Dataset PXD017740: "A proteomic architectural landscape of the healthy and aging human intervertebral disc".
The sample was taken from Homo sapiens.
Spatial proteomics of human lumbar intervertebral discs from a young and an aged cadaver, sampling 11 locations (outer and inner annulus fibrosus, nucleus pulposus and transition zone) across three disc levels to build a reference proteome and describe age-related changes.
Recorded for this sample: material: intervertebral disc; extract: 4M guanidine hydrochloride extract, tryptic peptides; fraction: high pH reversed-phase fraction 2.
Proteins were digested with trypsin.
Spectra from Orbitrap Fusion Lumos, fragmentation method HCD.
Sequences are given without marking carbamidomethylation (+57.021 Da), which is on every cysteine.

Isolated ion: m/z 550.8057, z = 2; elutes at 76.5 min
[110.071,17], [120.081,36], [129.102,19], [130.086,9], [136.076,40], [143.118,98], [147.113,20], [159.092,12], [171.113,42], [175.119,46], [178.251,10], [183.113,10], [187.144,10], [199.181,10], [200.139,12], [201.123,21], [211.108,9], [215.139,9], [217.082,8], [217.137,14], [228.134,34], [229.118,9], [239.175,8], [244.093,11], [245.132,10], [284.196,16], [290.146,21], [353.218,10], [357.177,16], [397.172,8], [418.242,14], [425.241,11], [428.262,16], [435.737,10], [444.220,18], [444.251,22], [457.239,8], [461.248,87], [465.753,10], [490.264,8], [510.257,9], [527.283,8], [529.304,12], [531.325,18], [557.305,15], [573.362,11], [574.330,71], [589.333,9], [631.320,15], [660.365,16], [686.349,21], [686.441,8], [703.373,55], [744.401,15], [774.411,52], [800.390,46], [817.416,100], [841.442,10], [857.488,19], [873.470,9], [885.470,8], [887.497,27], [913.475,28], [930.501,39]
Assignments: y1+ +R 175.119, y2+ +D 290.146, y3+ +K[Carbamyl] 461.248, y4+ +I 574.330, y5+ +E 703.373, y6+ +N 817.416, y7+ +L 930.501, y7++ 465.753, b2+ +GI 171.113, b3+ +L 284.196, b5+ +NE 527.283, y3-NH3+ 444.220, y4-NH3+ 557.305, y5-NH3+ 686.349, y6-NH3+ 800.390, y7-NH3+ 913.475, y7-NH3++ 457.239, b5-NH3+ 510.257, a2+ 143.118, int LN-CO 200.139, int LN 228.134, int NE 244.093, int LNE 357.177
Candidates: {"GILNEIK[Carbamyl]DR": "90%"}
Mods: carbamylation on K7
Precursor mass error: -1.6 ppm
Intensity explained: 57%
Backbone bonds with an ion: 7 of 8
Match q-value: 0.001
Protein match: Complement component C8 beta chain (C8B, P07358)
Protein positions: 405-413
Precursor neutral mass: 1099.597 Da